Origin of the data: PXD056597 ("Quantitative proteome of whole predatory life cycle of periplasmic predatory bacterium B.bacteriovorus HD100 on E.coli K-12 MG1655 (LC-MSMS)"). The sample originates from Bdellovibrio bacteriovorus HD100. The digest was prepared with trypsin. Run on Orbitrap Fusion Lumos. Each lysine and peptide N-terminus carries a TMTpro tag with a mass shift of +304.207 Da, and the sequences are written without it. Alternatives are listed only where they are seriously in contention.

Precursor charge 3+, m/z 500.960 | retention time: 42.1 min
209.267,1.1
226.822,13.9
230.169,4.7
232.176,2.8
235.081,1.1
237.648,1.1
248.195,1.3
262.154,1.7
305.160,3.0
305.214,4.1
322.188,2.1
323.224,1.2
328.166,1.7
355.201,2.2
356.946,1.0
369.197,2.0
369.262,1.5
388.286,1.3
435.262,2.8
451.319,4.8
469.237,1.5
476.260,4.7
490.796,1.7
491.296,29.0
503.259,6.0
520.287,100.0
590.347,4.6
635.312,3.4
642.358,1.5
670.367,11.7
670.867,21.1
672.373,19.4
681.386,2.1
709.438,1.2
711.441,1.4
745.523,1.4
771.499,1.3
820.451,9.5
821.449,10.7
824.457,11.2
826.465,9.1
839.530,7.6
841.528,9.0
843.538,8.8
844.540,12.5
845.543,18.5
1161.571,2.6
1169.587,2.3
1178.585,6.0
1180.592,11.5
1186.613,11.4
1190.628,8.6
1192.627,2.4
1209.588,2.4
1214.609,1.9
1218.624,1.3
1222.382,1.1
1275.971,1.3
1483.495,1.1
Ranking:
* KEDPTFR | high
Modifications: only the fixed ones
Calculated monoisotopic mass: 1499.8593 Da
Bond coverage: 4 of 6
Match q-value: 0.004
From protein: Elongation factor G 2 (fusA2, Q6MP77)
Position in protein: 432-438
Neutral mass: 1499.858 Da
Order taken from the database: P4-T5, F6-R7
What each peak is: 305.160 = y2-NH3, 305.214 = cleaved tag, 322.188 = y2, 369.262 = b1++, 491.296 = b3++, 503.259 = y4-NH3, 520.287 = y4, 590.347 = b5++, 635.312 = y5